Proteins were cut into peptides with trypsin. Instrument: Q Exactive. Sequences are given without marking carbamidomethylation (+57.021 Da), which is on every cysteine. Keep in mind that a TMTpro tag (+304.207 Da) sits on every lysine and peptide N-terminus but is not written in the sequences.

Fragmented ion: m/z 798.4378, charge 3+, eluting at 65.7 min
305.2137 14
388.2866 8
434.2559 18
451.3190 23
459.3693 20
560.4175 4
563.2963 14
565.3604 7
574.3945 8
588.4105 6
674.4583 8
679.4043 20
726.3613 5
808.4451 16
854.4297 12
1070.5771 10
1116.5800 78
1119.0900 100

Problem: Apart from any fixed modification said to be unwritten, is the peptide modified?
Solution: The answer is no.

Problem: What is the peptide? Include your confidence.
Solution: EEYQSLIRYVENNK (almost certain)

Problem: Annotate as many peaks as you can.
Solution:
451.32	y1
565.36	y2
679.40	y3
808.45	y4
1070.58	y6
434.26	b1
563.30	b2
726.36	b3
305.21	intact tag